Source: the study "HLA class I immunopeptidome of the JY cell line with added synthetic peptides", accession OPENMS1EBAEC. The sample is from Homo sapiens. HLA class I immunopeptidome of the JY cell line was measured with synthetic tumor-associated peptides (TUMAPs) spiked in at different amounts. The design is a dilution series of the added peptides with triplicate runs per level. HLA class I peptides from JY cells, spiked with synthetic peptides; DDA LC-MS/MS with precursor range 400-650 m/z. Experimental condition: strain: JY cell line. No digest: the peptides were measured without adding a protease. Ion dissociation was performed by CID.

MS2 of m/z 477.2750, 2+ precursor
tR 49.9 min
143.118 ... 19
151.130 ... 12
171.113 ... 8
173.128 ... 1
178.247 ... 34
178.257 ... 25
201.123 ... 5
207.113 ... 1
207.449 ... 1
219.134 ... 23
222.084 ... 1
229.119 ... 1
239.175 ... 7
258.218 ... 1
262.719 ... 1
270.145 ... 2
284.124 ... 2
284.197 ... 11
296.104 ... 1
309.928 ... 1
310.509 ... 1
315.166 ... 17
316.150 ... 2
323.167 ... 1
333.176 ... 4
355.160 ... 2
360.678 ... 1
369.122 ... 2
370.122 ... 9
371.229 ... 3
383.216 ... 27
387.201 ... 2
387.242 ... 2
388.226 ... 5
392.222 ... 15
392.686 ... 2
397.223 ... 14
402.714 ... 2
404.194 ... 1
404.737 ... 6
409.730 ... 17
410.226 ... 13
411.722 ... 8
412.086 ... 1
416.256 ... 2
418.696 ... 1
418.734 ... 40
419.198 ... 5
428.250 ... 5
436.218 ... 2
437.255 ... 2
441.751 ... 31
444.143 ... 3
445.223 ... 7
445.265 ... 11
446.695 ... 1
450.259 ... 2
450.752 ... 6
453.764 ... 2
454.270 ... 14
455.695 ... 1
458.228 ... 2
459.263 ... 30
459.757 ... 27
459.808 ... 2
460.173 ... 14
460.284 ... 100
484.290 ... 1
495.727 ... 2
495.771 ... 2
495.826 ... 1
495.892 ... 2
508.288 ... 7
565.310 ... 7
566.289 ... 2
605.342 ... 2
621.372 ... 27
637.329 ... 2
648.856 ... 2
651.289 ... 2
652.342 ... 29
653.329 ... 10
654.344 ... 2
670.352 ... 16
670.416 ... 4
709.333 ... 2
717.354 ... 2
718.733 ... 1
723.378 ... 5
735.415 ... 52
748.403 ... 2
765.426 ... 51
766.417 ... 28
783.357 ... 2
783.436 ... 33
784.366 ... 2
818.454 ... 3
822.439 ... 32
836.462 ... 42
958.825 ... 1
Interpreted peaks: 219.13: y2 +TV, 333.18: y3 +N, 670.35: y6 +SHI, 783.44: y7 +L, 392.22: y7^2, 171.11: b2 +GI, 284.20: b3 +L, 371.23: b4 +S, 508.29: b5 +H, 621.37: b6 +I, 735.42: b7 +N, 836.46: b8 +T, 418.73: b8^2, 201.12: y2-H2O, 315.17: y3-H2O, 316.15: y3-NH3, 428.25: y4-H2O, 565.31: y5-H2O, 566.29: y5-NH3, 652.34: y6-H2O, 653.33: y6-NH3, 765.43: y7-H2O, 383.22: y7-H2O^2, 818.45: b8-H2O, 409.73: b8-H2O^2, 143.12: a2
Leading candidate: GILSHINTV (prob. 99%)
Elemental formula: C42H72N12O13 | Calculated monoisotopic mass: 952.5342 Da | Precursor error: +1.3 ppm | Cleavages seen: 7 of 8 | Source protein: Guanylate cyclase soluble subunit beta-1 (GUCY1B1, Q02153) | Location: 267-275 | Taxon: Homo sapiens